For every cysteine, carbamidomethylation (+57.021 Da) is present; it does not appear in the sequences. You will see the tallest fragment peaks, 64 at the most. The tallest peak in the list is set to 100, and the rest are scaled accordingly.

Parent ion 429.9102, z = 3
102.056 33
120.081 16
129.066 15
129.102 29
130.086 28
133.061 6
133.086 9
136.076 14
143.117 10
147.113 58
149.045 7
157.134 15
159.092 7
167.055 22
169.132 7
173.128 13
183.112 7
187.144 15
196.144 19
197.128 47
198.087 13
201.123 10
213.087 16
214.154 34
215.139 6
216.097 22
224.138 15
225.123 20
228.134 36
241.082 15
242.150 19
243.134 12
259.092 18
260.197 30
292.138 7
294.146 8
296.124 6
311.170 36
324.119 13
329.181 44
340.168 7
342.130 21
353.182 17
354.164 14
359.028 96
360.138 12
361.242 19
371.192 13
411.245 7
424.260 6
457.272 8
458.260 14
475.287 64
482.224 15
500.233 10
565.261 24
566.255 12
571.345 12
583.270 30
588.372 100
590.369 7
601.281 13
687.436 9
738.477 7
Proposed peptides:
  QIEETVLNTIK: high
Elemental formula: C56H98N14O20 | Explained intensity: 72% | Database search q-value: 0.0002 | Order not shown by the fragments: Q1-I2
Peak annotations: 102.056: imm. E, 129.102: y1-H2O, 130.086: y1-NH3, 147.113: y1, 173.128: int(TV-CO), 183.112: int(TV-H2O), 187.144: int(TI-CO), 197.128: int(TI-H2O), 198.087: int(NT-H2O), 201.123: int(TV), 214.154: a2, 215.139: int(TI), 216.097: int(NT), 224.138: b2-H2O, 225.123: b2-NH3, 228.134: int(LN), 241.082: int(EE-H2O), 242.150: b2, 243.134: int(IE), 259.092: int(EE), 260.197: y2, 311.170: int(LNT-H2O), 329.181: int(LNT), 342.130: int(EET-H2O), 353.182: b3-H2O, 354.164: b3-NH3, 360.138: int(EET), 361.242: y3, 371.192: b3, 457.272: y4-H2O, 458.260: y4-NH3, 475.287: y4, 482.224: b4-H2O, 500.233: b4, 571.345: y5-NH3, 583.270: b5-H2O, 588.372: y5, 601.281: b5, 687.436: y6

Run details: Proteolysis: trypsin. Precursors were fragmented using HCD; instrument: Q Exactive HF.